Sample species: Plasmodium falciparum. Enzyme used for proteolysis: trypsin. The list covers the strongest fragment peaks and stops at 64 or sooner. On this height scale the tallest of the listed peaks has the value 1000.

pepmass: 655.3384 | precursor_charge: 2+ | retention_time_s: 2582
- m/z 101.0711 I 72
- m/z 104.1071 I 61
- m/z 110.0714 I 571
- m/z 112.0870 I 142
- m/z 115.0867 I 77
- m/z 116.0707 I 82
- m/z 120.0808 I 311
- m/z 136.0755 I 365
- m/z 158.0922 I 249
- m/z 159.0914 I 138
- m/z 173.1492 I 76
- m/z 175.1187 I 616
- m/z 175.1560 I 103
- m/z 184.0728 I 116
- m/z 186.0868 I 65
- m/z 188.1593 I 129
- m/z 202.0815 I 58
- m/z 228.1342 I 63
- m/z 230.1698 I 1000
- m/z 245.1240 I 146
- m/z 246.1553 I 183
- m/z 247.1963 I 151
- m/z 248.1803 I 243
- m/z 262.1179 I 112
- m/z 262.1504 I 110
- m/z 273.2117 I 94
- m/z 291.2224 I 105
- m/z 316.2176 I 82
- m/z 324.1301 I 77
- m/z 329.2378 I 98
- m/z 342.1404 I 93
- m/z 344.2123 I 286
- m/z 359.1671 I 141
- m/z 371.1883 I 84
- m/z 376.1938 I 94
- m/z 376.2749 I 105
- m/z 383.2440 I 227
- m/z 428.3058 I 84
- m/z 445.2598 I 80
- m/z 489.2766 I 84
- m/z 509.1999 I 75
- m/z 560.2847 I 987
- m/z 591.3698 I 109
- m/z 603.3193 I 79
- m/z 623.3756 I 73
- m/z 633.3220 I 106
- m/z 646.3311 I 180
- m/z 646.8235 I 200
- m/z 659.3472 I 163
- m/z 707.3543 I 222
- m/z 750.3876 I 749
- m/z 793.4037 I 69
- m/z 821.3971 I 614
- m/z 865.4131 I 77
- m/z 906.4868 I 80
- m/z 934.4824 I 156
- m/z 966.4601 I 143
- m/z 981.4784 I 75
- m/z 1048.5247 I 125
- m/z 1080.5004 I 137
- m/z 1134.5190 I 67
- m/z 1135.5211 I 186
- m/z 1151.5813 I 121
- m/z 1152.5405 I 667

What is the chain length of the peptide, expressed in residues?
Peptide length = 9 residues.

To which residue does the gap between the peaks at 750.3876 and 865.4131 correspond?
A gap of 115.0255 fits aspartate (D), residue mass 115.0269.

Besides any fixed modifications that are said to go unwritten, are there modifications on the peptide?
Yes. To report: a TMT 6/10/11-plex tag on the N-terminus.

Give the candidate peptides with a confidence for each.
[TMT6plex]-NTDFNLNSR - 99%

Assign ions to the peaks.
* 112.0870 = R-NH3 immonium
* 120.0808 = F immonium
* 158.0922 = y1-NH3
* 175.1187 = y1
* 184.0728 = NS-H2O internal
* 202.0815 = NS internal
* 228.1342 = NL internal
* 230.1698 = intact tag
* 245.1240 = y2-NH3
* 262.1179 = FN internal
* 262.1504 = y2
* 316.2176 = a1
* 344.2123 = b1
* 359.1671 = y3-NH3
* 376.1938 = y3
* 445.2598 = b2
* 489.2766 = y4
* 560.2847 = b3
* 603.3193 = y5
* 646.3311 = p-H2O^2+
* 646.8235 = p-NH3^2+
* 707.3543 = b4
* 750.3876 = y6
* 793.4037 = a5
* 821.3971 = b5
* 865.4131 = y7
* 906.4868 = a6
* 934.4824 = b6
* 966.4601 = y8
* 1048.5247 = b7

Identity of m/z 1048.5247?
At m/z 1048.5247: b7, corresponding to the first 7 residues (NTDFNLN), charge 1+.